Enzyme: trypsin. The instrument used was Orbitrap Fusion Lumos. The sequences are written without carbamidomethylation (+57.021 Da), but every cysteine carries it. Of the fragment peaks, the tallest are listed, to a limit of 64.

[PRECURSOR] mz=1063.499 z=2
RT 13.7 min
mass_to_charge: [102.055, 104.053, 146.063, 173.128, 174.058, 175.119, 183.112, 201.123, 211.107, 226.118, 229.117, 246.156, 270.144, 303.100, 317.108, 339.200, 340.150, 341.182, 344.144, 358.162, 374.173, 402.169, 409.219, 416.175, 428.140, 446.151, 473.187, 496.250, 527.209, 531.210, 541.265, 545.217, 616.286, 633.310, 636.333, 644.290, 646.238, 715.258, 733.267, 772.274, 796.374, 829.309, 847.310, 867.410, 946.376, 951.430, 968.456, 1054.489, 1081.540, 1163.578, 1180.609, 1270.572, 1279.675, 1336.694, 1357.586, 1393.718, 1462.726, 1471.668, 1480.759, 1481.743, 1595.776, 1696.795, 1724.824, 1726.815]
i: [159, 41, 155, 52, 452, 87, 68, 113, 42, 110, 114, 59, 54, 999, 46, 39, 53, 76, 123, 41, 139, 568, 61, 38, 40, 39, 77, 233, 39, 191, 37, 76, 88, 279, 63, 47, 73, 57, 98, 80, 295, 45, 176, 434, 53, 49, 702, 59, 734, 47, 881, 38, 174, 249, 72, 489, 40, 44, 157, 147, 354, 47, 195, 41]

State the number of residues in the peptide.
Residues: 19.

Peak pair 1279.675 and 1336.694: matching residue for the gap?
The gap comes to 57.019. The residue that fits is glycine (G), residue mass 57.021.

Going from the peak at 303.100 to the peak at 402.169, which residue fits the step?
A residue mass of 99.068, that of valine (V), matches the observed gap of 99.069.

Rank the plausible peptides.
[Acetyl]-MEVEDSGGVVLTAYHSYAR (confidence 0.99)

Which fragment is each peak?
- 102.055: immonium E
- 104.053: immonium M
- 146.063: a1
- 174.058: b1
- 175.119: y1
- 201.123: int. EV-28
- 211.107: int. EV-18
- 229.117: int. EV
- 246.156: y2
- 303.100: b2
- 317.108: int. DSGG
- 340.150: int. EVE-18
- 344.144: int. VED
- 358.162: int. EVE
- 374.173: a3
- 402.169: b3
- 409.219: y3
- 473.187: int. EVED
- 496.250: y4
- 531.210: b4
- 616.286: y5-17
- 633.310: y5
- 646.238: b5
- 715.258: b6-18
- 733.267: b6
- 772.274: b7-18
- 796.374: y6
- 829.309: b8-18
- 847.310: b8
- 867.410: y7
- 946.376: b9
- 951.430: y8-17
- 968.456: y8
- 1054.489: prec-18^2+
- 1081.540: y9
- 1163.578: y10-17
- 1180.609: y10
- 1279.675: y11
- 1336.694: y12
- 1393.718: y13
- 1480.759: y14
- 1595.776: y15
- 1724.824: y16

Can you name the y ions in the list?
y1, y2, y3, y4, y5, y6, y7, y8, y9, y10, y11, y12, y13, y14, y15 and y16.

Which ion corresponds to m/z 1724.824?
m/z 1724.824 is identified as y16, representing the last 16 residues (EDSGGVVLTAYHSYAR), charge 1+.

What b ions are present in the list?
b1, b2, b3, b4, b5, b6, b8 and b9.

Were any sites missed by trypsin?
No site was missed.